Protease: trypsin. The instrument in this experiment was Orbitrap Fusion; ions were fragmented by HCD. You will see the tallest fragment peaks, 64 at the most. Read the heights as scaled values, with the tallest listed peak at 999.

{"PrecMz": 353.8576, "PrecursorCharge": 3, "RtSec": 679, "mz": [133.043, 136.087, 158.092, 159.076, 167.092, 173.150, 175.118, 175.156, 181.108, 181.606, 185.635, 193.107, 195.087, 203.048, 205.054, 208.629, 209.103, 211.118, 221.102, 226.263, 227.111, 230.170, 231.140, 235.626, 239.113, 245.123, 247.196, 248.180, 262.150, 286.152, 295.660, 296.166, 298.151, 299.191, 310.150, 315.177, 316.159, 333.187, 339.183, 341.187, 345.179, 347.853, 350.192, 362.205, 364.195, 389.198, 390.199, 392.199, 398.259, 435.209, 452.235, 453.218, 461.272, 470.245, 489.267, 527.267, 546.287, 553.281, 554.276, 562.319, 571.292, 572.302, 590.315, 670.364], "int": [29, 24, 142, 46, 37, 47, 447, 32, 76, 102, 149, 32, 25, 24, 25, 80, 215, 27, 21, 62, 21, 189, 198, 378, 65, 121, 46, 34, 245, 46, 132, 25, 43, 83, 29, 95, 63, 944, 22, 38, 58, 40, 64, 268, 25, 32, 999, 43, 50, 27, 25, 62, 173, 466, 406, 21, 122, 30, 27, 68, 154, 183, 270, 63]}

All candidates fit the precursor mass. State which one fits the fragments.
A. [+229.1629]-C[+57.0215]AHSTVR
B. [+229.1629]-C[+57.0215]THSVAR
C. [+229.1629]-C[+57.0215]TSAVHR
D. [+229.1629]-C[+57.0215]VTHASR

D fits best.

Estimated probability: 99%
Peak annotations: 133.043 = immonium C(cam), 158.092 = y1-NH3, 159.076 = internal-AS, 175.118 = y1, 181.108 = internal-HA-CO, 209.103 = internal-HA, 211.118 = internal-TH-CO, 221.102 = internal-TH-H2O, 227.111 = y4-NH3²⁺, 230.170 = tag ion, 235.626 = y4²⁺, 239.113 = internal-TH, 245.123 = y2-NH3, 262.150 = y2, 286.152 = y5²⁺, 310.150 = internal-THA, 315.177 = y3-H2O, 316.159 = y3-NH3, 333.187 = y3, 347.853 = p-H2O³⁺, 362.205 = a1, 390.199 = b1, 452.235 = y4-H2O, 453.218 = y4-NH3, 461.272 = a2, 470.245 = y4, 489.267 = b2, 553.281 = y5-H2O, 562.319 = a3, 571.292 = y5, 572.302 = b3-H2O, 590.315 = b3, 670.364 = y6